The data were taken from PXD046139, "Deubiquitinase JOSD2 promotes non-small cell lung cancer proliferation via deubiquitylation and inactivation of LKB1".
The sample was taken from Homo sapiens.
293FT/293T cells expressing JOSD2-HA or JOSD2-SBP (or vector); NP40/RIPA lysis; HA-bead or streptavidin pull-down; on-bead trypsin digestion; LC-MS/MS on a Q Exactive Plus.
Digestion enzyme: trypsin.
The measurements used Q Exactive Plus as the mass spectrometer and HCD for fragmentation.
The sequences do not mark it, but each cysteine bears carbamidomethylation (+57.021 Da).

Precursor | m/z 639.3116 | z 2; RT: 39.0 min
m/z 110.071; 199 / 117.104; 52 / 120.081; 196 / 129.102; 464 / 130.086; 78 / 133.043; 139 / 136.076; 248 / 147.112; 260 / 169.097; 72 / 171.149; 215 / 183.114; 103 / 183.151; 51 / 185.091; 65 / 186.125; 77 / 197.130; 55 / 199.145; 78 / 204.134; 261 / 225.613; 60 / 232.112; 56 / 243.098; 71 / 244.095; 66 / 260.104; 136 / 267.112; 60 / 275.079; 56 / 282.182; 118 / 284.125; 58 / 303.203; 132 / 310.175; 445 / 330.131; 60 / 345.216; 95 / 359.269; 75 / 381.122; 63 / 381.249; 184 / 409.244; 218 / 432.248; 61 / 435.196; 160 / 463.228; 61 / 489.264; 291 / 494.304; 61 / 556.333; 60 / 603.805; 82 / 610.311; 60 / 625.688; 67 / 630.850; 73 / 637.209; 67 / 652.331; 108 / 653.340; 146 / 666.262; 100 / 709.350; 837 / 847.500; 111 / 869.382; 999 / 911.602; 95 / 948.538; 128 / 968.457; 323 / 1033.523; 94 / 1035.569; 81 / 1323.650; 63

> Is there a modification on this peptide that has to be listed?
Yes. Mods: cyclisation to pyroglutamate on the N-terminus.

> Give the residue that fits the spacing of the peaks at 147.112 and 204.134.
The gap comes to 57.022. The residue that fits is glycine (G), residue mass 57.021.

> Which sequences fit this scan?
[Gln->pyro-Glu]-QVVVCGYGEVGK
Confidence in the match: 0.99

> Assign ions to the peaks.
y1 = 147.112, y2 = 204.134, y3 = 303.203, y4 = 432.248, y5 = 489.264, y6 = 652.331, y7 = 709.350, y8 = 869.382, y8(2+) = 435.196, y9 = 968.457, b3 = 310.175, b4 = 409.244, y1-H2O = 129.102, y1-NH3 = 130.086, y2-H2O = 186.125, a2 = 183.114, a3 = 282.182, a4 = 381.249, internal VV-CO = 171.149, internal VV = 199.145, internal VC-CO = 232.112, internal VC = 260.104, internal CGY = 381.122, immonium C(cam) = 133.043, immonium Y = 136.076

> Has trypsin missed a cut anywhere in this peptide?
There are none.

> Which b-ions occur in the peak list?
b3 and b4.

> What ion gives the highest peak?
At m/z 869.382 the ion is y8, which denotes the last 8 residues (CGYGEVGK), charge 1+.